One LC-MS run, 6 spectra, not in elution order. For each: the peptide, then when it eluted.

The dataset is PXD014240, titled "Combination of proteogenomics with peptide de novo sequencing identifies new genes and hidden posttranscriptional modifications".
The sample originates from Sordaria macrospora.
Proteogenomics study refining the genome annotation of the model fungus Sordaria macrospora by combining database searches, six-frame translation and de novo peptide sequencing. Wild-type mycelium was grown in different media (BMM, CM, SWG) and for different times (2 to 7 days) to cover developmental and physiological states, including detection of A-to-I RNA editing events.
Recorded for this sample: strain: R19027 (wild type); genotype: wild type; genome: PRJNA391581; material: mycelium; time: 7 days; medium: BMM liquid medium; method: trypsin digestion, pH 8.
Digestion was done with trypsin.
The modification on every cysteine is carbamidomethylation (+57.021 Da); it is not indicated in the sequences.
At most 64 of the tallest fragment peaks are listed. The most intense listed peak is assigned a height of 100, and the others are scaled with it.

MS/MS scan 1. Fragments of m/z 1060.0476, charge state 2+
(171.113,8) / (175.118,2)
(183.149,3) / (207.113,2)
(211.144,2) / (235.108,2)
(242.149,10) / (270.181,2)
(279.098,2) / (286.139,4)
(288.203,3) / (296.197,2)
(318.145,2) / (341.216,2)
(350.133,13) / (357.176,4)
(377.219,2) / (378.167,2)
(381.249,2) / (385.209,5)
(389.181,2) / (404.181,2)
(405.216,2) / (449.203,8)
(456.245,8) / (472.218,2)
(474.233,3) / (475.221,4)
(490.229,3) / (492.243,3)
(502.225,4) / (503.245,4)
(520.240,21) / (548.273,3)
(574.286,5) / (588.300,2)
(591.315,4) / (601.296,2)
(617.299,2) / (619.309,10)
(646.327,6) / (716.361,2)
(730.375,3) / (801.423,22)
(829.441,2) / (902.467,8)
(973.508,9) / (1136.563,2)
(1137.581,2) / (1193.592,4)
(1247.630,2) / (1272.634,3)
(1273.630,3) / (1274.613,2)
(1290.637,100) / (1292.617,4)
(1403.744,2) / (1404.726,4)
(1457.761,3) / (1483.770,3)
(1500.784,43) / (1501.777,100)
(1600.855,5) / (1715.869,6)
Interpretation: AVAYDVPIPGYATPSTNNLR
Probability correct: 0.99
Interpreted peaks:
| m/z | ion |
|---|---|
| 171.113 | b2 |
| 175.118 | y1 |
| 183.149 | int(PI-CO) |
| 207.113 | int(AY-CO) |
| 211.144 | int(PI) |
| 235.108 | int(AY) |
| 242.149 | b3 |
| 279.098 | int(YD) |
| 286.139 | int(TPS) |
| 288.203 | y2 |
| 318.145 | int(PGY) |
| 350.133 | int(AYD) |
| 357.176 | int(ATPS) |
| 377.219 | a4 |
| 378.167 | int(YDV) |
| 389.181 | int(PGYA) |
| 405.216 | b4 |
| 449.203 | int(VAYD) |
| 475.221 | int(YDVP) |
| 490.229 | int(PGYAT) |
| 492.243 | a5 |
| 502.225 | b5-H2O |
| 520.240 | b5 |
| 588.300 | y11-H2O++ |
| 591.315 | a6 |
| 601.296 | b6-H2O |
| 619.309 | b6 |
| 716.361 | b7 |
| 801.423 | y7 |
| 829.441 | b8 |
| 902.467 | y8 |
| 973.508 | y9 |
| 1136.563 | y10 |
| 1193.592 | y11 |
| 1272.634 | y12-H2O |
| 1273.630 | y12-NH3 |
| 1290.637 | y12 |
| 1403.744 | y13 |
| 1483.770 | y14-NH3 |
| 1500.784 | y14 |
RT (min): 67.0

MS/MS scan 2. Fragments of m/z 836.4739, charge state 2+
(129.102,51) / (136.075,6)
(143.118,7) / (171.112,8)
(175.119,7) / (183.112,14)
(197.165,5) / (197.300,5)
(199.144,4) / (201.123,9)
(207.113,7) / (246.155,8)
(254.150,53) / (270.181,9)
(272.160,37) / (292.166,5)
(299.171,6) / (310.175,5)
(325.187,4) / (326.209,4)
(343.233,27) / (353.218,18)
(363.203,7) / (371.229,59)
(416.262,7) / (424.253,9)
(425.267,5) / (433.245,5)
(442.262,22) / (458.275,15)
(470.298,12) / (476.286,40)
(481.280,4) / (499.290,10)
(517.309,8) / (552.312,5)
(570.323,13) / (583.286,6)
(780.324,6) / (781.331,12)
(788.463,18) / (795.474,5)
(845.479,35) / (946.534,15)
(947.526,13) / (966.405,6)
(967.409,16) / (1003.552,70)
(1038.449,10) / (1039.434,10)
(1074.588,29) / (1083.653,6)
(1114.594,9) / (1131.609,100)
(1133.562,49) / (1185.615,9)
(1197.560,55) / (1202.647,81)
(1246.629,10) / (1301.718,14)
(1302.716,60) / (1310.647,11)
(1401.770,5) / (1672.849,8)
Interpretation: VTAVVAGAGTGGTITGIAR
Probability correct: 0.99
Interpreted peaks:
| m/z | ion |
|---|---|
| 143.118 | int(AV-CO) |
| 171.112 | int(AV) |
| 175.119 | y1 |
| 183.112 | b2-H2O |
| 199.144 | int(VV) |
| 201.123 | b2 |
| 246.155 | y2 |
| 254.150 | b3-H2O |
| 270.181 | int(AVV) |
| 272.160 | b3 |
| 299.171 | int(VAGA) |
| 343.233 | a4 |
| 353.218 | b4-H2O |
| 371.229 | b4 |
| 416.262 | y4 |
| 470.298 | b5 |
| 517.309 | y5 |
| 788.463 | y8 |
| 845.479 | y9 |
| 946.534 | y10 |
| 1003.552 | y11 |
| 1074.588 | y12 |
| 1114.594 | y13-NH3 |
| 1131.609 | y13 |
| 1185.615 | y14-NH3 |
| 1202.647 | y14 |
| 1301.718 | y15 |
RT (min): 48.2

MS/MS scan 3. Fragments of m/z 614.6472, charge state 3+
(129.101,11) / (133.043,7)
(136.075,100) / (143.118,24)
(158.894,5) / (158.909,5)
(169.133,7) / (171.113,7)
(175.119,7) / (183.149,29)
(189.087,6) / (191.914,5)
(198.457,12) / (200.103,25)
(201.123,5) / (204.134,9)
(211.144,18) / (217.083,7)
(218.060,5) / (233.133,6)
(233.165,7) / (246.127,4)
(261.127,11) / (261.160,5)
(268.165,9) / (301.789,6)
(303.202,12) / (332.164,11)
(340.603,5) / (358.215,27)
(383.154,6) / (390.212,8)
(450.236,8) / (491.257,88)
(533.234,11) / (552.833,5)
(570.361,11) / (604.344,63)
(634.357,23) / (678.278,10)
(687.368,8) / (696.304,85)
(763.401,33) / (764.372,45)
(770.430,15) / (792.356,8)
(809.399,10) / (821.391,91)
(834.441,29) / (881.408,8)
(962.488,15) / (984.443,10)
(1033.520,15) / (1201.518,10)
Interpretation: M(ox)LASNYLAQAEALM(ox)VGK
Probability correct: 0.90
Interpreted peaks:
| m/z | ion |
|---|---|
| 129.101 | y1-H2O |
| 136.075 | immonium Y |
| 204.134 | y2 |
| 233.133 | a2 |
| 261.127 | b2 |
| 268.165 | b3-CH4SO |
| 303.202 | y3 |
| 332.164 | b3 |
| 450.236 | y4 |
| 533.234 | b5 |
| 570.361 | y6-CH4SO |
| 634.357 | y6 |
| 678.278 | b6-H2O |
| 696.304 | b6 |
| 763.401 | y7 |
| 792.356 | b7-NH3 |
| 809.399 | b7 |
| 834.441 | y8 |
| 962.488 | y9 |
| 1033.520 | y10 |
RT (min): 80.7

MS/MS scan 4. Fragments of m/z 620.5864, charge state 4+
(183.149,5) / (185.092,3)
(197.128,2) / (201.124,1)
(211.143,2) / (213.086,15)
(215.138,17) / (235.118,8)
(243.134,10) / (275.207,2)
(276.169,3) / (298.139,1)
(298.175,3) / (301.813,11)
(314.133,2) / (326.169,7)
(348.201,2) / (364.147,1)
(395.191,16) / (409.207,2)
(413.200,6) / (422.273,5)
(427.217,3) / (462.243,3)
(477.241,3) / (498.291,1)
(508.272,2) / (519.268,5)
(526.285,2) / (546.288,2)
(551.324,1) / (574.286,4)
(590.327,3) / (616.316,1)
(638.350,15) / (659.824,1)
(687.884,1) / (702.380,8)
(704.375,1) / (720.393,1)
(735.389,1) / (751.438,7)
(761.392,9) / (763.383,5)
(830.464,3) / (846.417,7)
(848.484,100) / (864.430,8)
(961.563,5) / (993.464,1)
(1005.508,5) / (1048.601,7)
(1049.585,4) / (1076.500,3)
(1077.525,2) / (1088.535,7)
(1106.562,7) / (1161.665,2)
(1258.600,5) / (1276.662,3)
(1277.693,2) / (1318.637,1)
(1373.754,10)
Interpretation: LEPHINGPFTPDLSIPLSEFKK
Probability correct: 0.99
Interpreted peaks:
| m/z | ion |
|---|---|
| 183.149 | int(IP-CO) |
| 185.092 | int(PD-CO) |
| 201.124 | int(LS) |
| 211.143 | int(IP) |
| 213.086 | int(PD) |
| 215.138 | a2 |
| 235.118 | int(PH) |
| 243.134 | b2 |
| 275.207 | y2 |
| 276.169 | int(FK) |
| 298.175 | int(SIP) |
| 314.133 | int(TPD) |
| 326.169 | int(PDL) |
| 348.201 | int(PHI) |
| 364.147 | int(SEF) |
| 413.200 | int(PDLS) |
| 422.273 | y3 |
| 427.217 | int(TPDL) |
| 462.243 | int(PHIN) |
| 477.241 | b4 |
| 519.268 | int(PHING) |
| 526.285 | int(PDLSI) |
| 551.324 | y4 |
| 574.286 | int(PLSEF) |
| 590.327 | b5 |
| 616.316 | int(PHINGP) |
| 638.350 | y5 |
| 659.824 | b12++ |
| 702.380 | int(PLSEFK) |
| 704.375 | b6 |
| 751.438 | y6 |
| 761.392 | b7 |
| 830.464 | y7-H2O |
| 848.484 | y7 |
| 961.563 | y8 |
| 1005.508 | b9 |
| 1048.601 | y9 |
| 1106.562 | b10 |
| 1318.637 | b12 |
| 1373.754 | y12 |
RT (min): 73.4

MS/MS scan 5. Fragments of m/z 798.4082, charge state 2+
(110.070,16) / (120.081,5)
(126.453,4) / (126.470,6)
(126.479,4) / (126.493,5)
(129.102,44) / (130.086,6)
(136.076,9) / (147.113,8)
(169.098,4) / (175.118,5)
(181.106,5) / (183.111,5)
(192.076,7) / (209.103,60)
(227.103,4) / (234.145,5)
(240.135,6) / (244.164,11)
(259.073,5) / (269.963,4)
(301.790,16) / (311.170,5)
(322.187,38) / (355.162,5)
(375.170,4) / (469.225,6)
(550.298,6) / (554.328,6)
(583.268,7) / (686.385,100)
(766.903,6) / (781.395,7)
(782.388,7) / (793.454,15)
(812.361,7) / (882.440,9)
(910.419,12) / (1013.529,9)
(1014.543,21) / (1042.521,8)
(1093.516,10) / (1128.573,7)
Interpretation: AHIM(ox)NPMVPGLQGSK
Probability correct: 0.99
Interpreted peaks:
| m/z | ion |
|---|---|
| 110.070 | immonium H |
| 129.102 | y1-H2O |
| 130.086 | y1-NH3 |
| 147.113 | y1 |
| 181.106 | a2 |
| 209.103 | b2 |
| 234.145 | y2 |
| 322.187 | b3 |
| 375.170 | int(IM(ox)N) |
| 469.225 | b4 |
| 583.268 | b5 |
| 686.385 | y7 |
| 910.419 | b8 |
| 1013.529 | y10 |
RT (min): 34.5

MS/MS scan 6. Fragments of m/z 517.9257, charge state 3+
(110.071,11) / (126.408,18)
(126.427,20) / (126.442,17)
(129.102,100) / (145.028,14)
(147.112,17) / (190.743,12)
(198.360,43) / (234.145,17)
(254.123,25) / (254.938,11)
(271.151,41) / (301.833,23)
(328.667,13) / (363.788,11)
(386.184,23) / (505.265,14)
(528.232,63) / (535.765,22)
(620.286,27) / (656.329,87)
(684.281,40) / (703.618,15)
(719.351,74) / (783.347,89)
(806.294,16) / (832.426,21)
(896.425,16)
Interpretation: NRPCKIVDM(ox)STSK
Probability correct: 0.99
Interpreted peaks:
| m/z | ion |
|---|---|
| 129.102 | y1-H2O |
| 147.112 | y1 |
| 234.145 | y2 |
| 254.123 | b2-NH3 |
| 271.151 | b2 |
| 328.667 | b5++ |
| 386.184 | int(PCK) |
| 528.232 | b4 |
| 620.286 | y6-CH4SO |
| 656.329 | b5 |
| 684.281 | y6 |
| 719.351 | y12++ |
| 783.347 | y7 |
| 896.425 | y8 |
RT (min): 2.6